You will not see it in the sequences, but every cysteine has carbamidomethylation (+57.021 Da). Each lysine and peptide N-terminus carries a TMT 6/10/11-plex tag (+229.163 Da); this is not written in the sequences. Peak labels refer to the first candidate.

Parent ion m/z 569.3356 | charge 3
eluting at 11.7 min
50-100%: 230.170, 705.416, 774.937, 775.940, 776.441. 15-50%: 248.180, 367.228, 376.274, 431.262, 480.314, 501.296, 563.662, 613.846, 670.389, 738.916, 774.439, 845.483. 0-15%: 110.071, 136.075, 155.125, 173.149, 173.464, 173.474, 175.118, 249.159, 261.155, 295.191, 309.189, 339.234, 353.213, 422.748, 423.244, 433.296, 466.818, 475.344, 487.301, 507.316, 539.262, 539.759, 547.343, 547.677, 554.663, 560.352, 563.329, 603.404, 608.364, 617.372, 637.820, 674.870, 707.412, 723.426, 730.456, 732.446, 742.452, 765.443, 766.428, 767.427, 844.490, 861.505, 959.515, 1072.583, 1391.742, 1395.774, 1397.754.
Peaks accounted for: y1 376.274, y2 507.316, y3 608.364, y4 705.416, y4 2+ 353.213, y5 2+ 431.262, y8 2+ 613.846, y9 2+ 670.389, b1 367.228, b2 480.314, b3 617.372, b3 2+ 309.189, b4 730.456, b5 845.483, b5 2+ 423.244, b6 2+ 501.296, y5-NH3 844.490, y5-NH3 2+ 422.748, y6-NH3 959.515, a1 339.234, precursor-H2O 3+ 563.329, precursor-NH3 3+ 563.662, immonium H 110.071, cleaved tag 230.170
Proposed peptide: HIHIDRPTMK - 99%
Mods: only the fixed ones
Mass error: -0.8 ppm
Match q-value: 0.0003
Protein match: Mitochondrial respiratory chain complexes assembly protein rca1-like protein (CTHT_0029080, G0S820)
Protein positions: 624-633
Taxon: Chaetomium thermophilum
Observed mass: 1704.985 Da
Residues the ladder does not order: none

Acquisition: The sample comes from Thermochaetoides thermophila. Experimental condition: strain: CGMCC 3.17990; material: mycelium; medium: CCM medium; time: 3 days growth; temperature: 30, 50 and 55 °C mixed in one TMT set; fraction: 1. Peptides were generated by digestion with trypsin. Instrument used: Q Exactive Plus. Fragmentation used: HCD.